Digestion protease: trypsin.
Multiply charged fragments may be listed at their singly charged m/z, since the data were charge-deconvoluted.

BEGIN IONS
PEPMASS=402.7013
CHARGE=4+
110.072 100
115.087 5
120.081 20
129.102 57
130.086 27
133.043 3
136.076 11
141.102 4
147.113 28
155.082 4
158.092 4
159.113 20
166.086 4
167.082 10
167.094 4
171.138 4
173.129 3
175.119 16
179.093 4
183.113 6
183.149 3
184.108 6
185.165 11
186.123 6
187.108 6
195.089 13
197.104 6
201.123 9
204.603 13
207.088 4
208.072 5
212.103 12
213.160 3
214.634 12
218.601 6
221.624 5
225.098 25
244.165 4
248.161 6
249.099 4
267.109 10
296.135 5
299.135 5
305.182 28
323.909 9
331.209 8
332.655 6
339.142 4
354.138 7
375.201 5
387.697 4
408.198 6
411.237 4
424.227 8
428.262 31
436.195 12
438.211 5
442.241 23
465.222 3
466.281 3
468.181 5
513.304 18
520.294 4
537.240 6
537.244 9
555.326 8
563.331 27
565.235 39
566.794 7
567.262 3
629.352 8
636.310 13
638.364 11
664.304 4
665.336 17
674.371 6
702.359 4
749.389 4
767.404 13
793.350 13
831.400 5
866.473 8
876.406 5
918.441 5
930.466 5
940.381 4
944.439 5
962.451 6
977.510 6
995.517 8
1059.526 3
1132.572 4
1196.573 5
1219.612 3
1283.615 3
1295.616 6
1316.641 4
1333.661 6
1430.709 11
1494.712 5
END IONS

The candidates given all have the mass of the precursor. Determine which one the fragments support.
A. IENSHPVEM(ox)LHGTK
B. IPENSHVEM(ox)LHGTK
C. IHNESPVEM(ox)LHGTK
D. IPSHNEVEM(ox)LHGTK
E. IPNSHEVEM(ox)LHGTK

Answer: E
Matching b and y ions: 10 for A, 10 for B, 10 for C, 11 for D and 13 for E.

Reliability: very high, 99%
Explained peaks: immonium H = 110.072 | y1-H2O = 129.102 | int PNSHE = 565.235 | y1 = 147.113 | y3 = 305.182 | y1-NH3 = 130.086 | y4 = 442.241 | y7-CH4SO = 767.404 | int PNSH = 436.195 | y6-CH4SO = 638.364 | y13-CH4SO = 1430.709 | y9-CH4SO = 995.517 | y5 = 555.326 | y4-H2O = 424.227 | y8-CH4SO = 866.473 | int SHE = 354.138 | y2 = 248.161 | int NSHE = 468.181 | y7 = 831.400 | y10 = 1196.573 | int HGT = 296.135 | y4++ = 221.624 | int PNS = 299.135 | y8 = 930.466 | y13 = 1494.712 | int NSH = 339.142 | y10-CH4SO = 1132.572 | int PNSHEV = 664.304 | y6 = 702.359 | a2 = 183.149 | y9 = 1059.526 | y11-CH4SO = 1219.612 | y11 = 1283.615